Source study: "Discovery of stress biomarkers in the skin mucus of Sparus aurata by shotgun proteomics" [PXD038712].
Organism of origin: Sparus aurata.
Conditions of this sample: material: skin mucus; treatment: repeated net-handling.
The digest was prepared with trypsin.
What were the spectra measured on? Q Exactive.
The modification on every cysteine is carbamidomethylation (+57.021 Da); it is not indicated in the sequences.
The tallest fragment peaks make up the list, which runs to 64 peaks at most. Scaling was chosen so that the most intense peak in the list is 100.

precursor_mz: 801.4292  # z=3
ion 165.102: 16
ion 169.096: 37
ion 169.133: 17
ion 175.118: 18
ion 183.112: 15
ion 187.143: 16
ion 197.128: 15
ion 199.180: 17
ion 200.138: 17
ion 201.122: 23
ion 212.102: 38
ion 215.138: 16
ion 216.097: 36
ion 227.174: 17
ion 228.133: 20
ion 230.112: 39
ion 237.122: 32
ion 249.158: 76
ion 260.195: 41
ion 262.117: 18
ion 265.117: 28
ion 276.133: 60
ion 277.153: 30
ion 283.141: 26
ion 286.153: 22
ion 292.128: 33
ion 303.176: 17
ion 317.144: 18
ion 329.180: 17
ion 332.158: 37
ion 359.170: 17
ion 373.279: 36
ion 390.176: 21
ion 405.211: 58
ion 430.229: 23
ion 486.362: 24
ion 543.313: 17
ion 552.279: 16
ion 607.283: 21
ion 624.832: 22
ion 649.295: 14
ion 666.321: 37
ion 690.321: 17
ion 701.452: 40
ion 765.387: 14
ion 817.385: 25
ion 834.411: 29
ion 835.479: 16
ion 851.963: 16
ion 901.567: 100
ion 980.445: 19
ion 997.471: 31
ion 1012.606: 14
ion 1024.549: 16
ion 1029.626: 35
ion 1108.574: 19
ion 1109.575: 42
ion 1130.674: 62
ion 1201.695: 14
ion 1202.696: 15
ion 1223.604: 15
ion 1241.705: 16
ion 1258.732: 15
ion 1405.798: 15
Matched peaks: {"260.195": "y2 +LK", "373.279": "y3 +L", "187.143": "y3²⁺", "486.362": "y4 +I", "701.452": "y6 +SQ", "901.567": "y8 +VT", "1029.626": "y9 +Q", "1130.674": "y10 +T", "1258.732": "y11 +Q", "1405.798": "y12 +F", "277.153": "b2 +LY", "405.211": "b3 +Q", "552.279": "b4 +F", "666.321": "b5 +N", "834.411": "b7 +PA", "997.471": "b8 +Y", "1012.606": "y9-NH3", "1241.705": "y11-NH3", "649.295": "b5-NH3", "817.385": "b7-NH3", "980.445": "b8-NH3", "249.158": "a2", "169.096": "internal-PA", "183.112": "internal-VT-H2O", "199.180": "internal-IL-CO", "200.138": "internal-QV-CO", "201.122": "internal-VT", "212.102": "internal-NP", "216.097": "internal-SQ", "227.174": "internal-IL", "228.133": "internal-QV", "230.112": "internal-QT", "262.117": "internal-FN", "276.133": "internal-QF", "283.141": "internal-NPA", "292.128": "internal-YQ", "317.144": "internal-TSQ", "329.180": "internal-TQV", "332.158": "internal-PAY", "359.170": "internal-FNP", "390.176": "internal-QFN", "430.229": "internal-TQVT", "607.283": "internal-PAYFQ"}
Possible peptides:
#1 LYQFNPAYFQTQVTSQILLK: confident
PTMs: none
Calculated mass: 2401.2682 Da
Precursor error: -1.0 ppm
Share of listed intensity explained: 76%
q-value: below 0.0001
Taxon: Sparus aurata
Stretches of unproven order: L1-Y2, P6-A7, V13-T14, S15-Q16, L19-K20